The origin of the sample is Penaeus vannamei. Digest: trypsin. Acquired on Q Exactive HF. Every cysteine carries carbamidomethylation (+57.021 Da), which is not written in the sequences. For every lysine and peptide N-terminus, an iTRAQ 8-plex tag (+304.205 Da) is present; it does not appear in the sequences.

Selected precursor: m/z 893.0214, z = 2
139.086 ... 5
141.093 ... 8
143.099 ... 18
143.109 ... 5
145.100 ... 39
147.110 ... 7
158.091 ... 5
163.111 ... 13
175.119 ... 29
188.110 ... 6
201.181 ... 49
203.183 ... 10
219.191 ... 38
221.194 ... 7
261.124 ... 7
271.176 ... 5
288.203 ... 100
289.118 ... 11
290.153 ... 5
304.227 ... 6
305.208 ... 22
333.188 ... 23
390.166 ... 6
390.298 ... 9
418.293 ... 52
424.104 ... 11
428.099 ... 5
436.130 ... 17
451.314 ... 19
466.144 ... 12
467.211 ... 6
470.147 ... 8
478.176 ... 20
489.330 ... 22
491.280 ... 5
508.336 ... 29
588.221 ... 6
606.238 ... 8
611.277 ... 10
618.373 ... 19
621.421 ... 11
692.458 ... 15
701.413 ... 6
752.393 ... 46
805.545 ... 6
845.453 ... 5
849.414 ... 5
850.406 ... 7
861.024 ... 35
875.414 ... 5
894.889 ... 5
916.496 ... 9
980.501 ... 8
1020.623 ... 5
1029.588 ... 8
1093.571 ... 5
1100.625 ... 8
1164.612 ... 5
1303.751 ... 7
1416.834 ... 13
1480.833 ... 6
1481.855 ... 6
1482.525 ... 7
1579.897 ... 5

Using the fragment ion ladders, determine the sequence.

The precursor, m/z 893.0214 with charge state 2+, has neutral mass 1784.028 Da.

With water plus a proton (19.018) as the starting point, the y ladder from the C-terminus reads:
y1 451.314: +432.296 = K(+304.21)
y2 508.336: +57.022 = G
y3 621.421: +113.085 = L/I
y4 692.458: +71.037 = A
y5 805.545: +113.087 = L/I
y ion 1020.623: +215.078 = maybe N + T, or Q + S; order not shown
What remains between the final y ion and the whole peptide (MH+)? 764.41 = a gap of unknown composition

The b ladder begins at 1.007 (a proton) and is read from the N-terminus:
b1 418.293: +417.286 = L/I with the terminal +304.21
b2 489.330: +71.037 = A
b3 618.373: +129.043 = E
b ion 980.501: +362.128 = a gap of unknown composition
b ion 1093.571: +113.070 = L/I
b ion 1164.612: +71.041 = A
The gap from the last b ion to the whole peptide (MH+, less water) is 602.41, which corresponds to a gap of unknown composition

Given the precursor mass, the b ion at 618.373 and the y ion at 1020.623 break bonds that are 147.05 apart: M(+15.99)

Partial sequence: LAEM[Oxidation][215.078 Da]LALGK. Mass does not tell L from I, so L stands for either.

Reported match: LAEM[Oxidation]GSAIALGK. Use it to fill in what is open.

215.078: GSA, 215.091 by calculation
Calculated mass 1784.033 Da; observed 1784.028 Da.

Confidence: 0.99
Peaks accounted for:
| m/z | ion |
|---|---|
| 305.21 | cleaved tag |
| 390.30 | a1+ |
| 418.29 | b1+ |
| 451.31 | y1+ |
| 489.33 | b2+ |
| 508.34 | y2+ |
| 618.37 | b3+ |
| 621.42 | y3+ |
| 692.46 | y4+ |
| 701.41 | b4-CH4SO+ |
| 805.55 | y5+ |
| 861.02 | p-CH4SO++ |
| 916.50 | b7-CH4SO+ |
| 980.50 | b7+ |
| 1020.62 | y8+ |
| 1093.57 | b8+ |
| 1164.61 | b9+ |
| 1303.75 | y11-CH4SO+ |